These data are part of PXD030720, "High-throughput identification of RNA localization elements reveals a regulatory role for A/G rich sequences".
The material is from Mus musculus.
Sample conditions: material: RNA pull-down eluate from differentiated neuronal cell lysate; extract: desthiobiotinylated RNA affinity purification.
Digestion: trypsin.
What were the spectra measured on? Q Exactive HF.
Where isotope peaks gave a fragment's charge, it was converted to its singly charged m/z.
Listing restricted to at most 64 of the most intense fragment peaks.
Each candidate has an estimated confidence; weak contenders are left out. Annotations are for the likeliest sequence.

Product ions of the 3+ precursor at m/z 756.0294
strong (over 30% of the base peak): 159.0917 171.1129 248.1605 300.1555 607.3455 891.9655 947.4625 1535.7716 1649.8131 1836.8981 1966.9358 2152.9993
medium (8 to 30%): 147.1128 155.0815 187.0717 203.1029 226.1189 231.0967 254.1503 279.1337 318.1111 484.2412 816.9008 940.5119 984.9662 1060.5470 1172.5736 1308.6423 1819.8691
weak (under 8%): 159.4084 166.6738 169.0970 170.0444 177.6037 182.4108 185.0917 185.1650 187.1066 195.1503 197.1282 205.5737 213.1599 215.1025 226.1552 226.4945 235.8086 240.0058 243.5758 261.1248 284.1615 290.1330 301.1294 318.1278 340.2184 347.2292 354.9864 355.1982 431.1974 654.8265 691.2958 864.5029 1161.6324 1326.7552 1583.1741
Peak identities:
ion	m/z
y1+	147.1128
imm. W	159.0917
b2+	171.1129
internal GE	187.0717
internal QP	226.1189
y2+	248.1605
internal PY	261.1248
internal MW-CO	290.1330
b3+	300.1555
internal WN	301.1294
internal GEM	318.1111
internal MW	318.1278
y3+	347.2292
b4+	431.1974
y5+	607.3455
y11++	654.8265
y14-NH3++	816.9008
y11+	1308.6423
y13+	1535.7716
y14+	1649.8131
y16+	1966.9358
y18+	2152.9993
First choice: LGEMWNNLSDNEKQPYVTK
Assignment confidence: 99%
Modified residues: none
Monoisotopic mass: 2265.0736 Da
Precursor error: -3.2 ppm
Backbone bonds with an ion: 11 of 18
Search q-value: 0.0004
Protein's organism: Mus musculus
Observed mass: 2265.066 Da
Order taken from the database: N7-L8, S9-Q14, P15-Y16